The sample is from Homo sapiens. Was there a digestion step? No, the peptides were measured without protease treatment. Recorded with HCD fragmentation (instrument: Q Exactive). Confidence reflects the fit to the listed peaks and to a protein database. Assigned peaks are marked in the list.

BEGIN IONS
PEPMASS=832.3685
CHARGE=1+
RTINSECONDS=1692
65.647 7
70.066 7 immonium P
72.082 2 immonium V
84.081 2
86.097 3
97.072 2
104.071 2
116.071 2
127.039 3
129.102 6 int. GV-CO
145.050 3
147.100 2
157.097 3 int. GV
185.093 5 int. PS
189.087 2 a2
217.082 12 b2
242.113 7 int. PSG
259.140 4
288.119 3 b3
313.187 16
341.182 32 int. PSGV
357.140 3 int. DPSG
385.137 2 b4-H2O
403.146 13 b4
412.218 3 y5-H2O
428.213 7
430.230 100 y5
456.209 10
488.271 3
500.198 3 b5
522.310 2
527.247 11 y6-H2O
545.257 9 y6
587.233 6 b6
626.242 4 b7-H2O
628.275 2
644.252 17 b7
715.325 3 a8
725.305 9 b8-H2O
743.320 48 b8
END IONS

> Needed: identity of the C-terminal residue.
Alanine (A)

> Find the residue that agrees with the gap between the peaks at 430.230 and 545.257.
They sit 115.027 apart, and that matches aspartate (D) (residue mass 115.027).

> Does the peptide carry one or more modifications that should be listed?
The answer is no.

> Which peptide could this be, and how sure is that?
SEADPSGVA (very high)

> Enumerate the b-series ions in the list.
b2, b3, b4, b5, b6, b7 and b8.

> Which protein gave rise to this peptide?
Apoptosis regulatory protein Siva (SIVA1, O15304), residues 102 to 110.

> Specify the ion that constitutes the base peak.
Assignment for m/z 430.230: y5, i.e. the last 5 residues (PSGVA), charge 1+.